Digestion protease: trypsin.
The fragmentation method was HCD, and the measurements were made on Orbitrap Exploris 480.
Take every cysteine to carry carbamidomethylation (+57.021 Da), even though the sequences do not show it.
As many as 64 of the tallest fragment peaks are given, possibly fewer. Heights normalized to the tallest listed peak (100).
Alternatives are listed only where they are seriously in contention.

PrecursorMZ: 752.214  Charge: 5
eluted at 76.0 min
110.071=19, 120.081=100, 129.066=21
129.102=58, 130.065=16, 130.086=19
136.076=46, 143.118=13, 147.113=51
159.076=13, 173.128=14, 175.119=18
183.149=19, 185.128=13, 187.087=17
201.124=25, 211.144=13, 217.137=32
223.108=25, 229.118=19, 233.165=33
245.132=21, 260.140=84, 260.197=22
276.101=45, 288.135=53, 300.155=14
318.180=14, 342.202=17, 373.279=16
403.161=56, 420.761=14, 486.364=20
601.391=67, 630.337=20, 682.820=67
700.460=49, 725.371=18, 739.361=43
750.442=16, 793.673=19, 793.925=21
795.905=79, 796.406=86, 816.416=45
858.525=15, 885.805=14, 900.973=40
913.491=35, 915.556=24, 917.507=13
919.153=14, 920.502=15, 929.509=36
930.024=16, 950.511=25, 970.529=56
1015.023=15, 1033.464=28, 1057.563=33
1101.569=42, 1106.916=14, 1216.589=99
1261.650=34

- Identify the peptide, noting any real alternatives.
  FIGMHFWNPPHIIPLVELIRGEGTSGGTVDILLK, 99%

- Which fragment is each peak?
  immonium H = 110.071, immonium F = 120.081, y1-H2O+ = 129.102, y1-NH3+ = 130.086, y1+ = 147.113, internal-GT = 159.076, internal-TV-CO = 173.128, internal-IP-CO = 183.149, internal-TV = 201.124, internal-IP = 211.144, internal-VE = 229.118, a2+ = 233.165, y2+ = 260.197, b3+ = 318.180, internal-LVE = 342.202, y3+ = 373.279, y8-H2O++ = 420.761, y4+ = 486.364, y5+ = 601.391, b11++ = 682.820, y6+ = 700.460, b12++ = 739.361, b13++ = 795.905, b13++ isotope = 796.406, y8+ = 858.525, b15++ = 900.973, y9+ = 915.556, b24+++ = 919.153, y18-H2O++ = 920.502, y18++ = 929.509, b16++ = 950.511, y19-NH3++ = 970.529, b17++ = 1015.023, b8+ = 1033.464

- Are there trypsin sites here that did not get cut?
  Yes; the enzyme missed 1, after R20.

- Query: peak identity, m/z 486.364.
  m/z 486.364 is labelled y4+, which refers to the last 4 residues (ILLK), charge 1+.